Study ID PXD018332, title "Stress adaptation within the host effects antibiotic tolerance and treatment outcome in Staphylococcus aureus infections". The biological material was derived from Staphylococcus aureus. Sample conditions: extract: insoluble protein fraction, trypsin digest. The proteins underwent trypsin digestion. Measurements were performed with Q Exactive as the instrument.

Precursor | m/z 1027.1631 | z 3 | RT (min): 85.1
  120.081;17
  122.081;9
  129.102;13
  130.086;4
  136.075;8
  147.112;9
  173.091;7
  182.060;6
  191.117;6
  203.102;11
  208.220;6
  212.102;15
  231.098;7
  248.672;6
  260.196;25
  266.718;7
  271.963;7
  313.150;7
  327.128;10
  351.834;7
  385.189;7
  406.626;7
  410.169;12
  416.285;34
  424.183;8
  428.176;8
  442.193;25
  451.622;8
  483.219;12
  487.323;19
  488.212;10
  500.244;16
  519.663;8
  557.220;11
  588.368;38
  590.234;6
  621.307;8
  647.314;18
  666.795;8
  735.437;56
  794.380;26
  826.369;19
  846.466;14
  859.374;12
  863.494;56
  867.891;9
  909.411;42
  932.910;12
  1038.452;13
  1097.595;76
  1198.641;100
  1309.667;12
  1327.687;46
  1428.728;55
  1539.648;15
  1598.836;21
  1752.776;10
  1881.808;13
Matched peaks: 120.081 F immonium, 129.102 y1-H2O+, 130.086 y1-NH3+, 136.075 Y immonium, 147.112 y1+, 173.091 int. TA, 203.102 int. TE-CO, 212.102 int. PN, 231.098 int. TE, 260.196 y2+, 313.150 int. PNT, 327.128 int. DPN, 410.169 int. FFD, 416.285 y4+, 428.176 int. DPNT, 442.193 int. PNTE, 483.219 b5-NH3+, 487.323 y5+, 500.244 b5+, 588.368 y6+, 647.314 b6+, 666.795 b12-H2O++, 735.437 y7+, 794.380 b7+, 826.369 b15++, 846.466 y8-NH3+, 863.494 y8+, 867.891 b16-H2O++, 909.411 b8+, 932.910 b17-NH3++, 1097.595 y10+, 1198.641 y11+, 1309.667 y12-H2O+, 1327.687 y12+, 1428.728 y13+, 1598.836 y15+, 1752.776 b16+, 1881.808 b17+
Best match: GKENAFFDPNTEMGLTETAYQFTAGVLK - 0.99
Modified residues: none; Elemental formula: C138H207N33O45S; Theoretical neutral mass: 3078.4645 Da; Mass error: +1.0 ppm; Explained intensity: 84%; Backbone bonds with an ion: 16 of 27; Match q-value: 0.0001; Neutral mass: 3078.467 Da; Order not shown by the fragments: G1-A5, P9-M13, G14-L15, A19-Y20, G25-V26